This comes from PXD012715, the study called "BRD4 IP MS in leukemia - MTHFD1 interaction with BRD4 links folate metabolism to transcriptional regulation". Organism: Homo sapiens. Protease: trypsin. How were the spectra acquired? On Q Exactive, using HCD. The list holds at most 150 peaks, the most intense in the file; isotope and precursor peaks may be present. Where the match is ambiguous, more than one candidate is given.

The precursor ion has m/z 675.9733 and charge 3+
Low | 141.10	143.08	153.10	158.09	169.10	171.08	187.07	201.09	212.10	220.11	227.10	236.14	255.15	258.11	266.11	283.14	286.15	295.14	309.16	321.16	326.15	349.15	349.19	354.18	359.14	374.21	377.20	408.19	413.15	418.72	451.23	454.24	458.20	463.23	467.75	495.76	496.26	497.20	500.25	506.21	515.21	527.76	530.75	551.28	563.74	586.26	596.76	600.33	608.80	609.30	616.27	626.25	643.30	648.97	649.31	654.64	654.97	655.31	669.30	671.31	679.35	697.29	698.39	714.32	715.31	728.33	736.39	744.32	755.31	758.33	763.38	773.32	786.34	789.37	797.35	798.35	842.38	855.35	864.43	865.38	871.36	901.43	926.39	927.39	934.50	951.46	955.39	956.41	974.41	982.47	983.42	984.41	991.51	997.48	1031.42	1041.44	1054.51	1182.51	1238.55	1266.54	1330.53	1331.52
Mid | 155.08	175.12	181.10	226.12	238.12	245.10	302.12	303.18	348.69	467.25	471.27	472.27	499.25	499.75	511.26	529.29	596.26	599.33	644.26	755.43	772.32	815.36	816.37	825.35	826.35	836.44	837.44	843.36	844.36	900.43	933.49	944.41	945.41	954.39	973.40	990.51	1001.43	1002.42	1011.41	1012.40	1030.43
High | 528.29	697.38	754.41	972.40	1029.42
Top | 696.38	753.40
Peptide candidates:
#1 Q[+0.9840]GDRGEAGAQ[+0.9840]GPMGPSGPAGAR, very high
Modified residues: deamidation on Q1 and deamidation on Q10; Theoretical neutral mass: 2024.8970 Da; Matched intensity: 45%; Stretches of unproven order: Q1-G2, D3-R4, G5-E6, A7-G8, M13-S16, G20-A21
Peak identities: y(1) +R (175.12), y(3) +GA (303.18), y(4) +A (374.21), y(5) +P (471.27), y(5)++ (236.14), y(6) +G (528.29), y(10) (900.43), y(11) +P (997.48), y(11)++ (499.25), y(12) +G (1054.51), y(12)++ (527.76), b(2) +Q[+0.9840]G (187.07), b(4) +DR (458.20), b(6) +GE (644.26), b(8) +AG (772.32), b(9) +A (843.36), b(10) +Q[+0.9840] (972.40), b(11) +G (1029.42), b(12)++ +P (563.74), b(21)++ (926.39), y(1)-NH3 (158.09), y(3)-NH3 (286.15), y(5)-NH3 (454.24), y(6)-NH3 (511.26), b(5)-H2O (497.20), b(6)-H2O (626.25), b(7)-H2O (697.29), b(7)-H2O++ (349.15), b(9)-H2O (825.35), b(10)-H2O (954.39), b(11)-H2O (1011.41), b(11)-H2O++ (506.21), a(6) (616.27), a(8) (744.32), a(9) (815.36), a(10) (944.41), a(11) (1001.43), int(GPA) (226.12), int(GEA) (258.11), int(GPAG) (283.14), y(5) isotope (472.27), y(11)++ isotope (499.75), y(11)++ 2nd isotope (500.25), y(6) isotope (529.29), b(8) isotope (773.32), a(9) isotope (816.37), b(9)-H2O isotope (826.35), b(9) isotope (844.36), y(10) isotope (901.43), a(10) isotope (945.41), b(10)-H2O isotope (955.39), b(10) isotope (973.40), b(10) 2nd isotope (974.41), a(11) isotope (1002.42), b(11) isotope (1030.43), b(11) 2nd isotope (1031.42)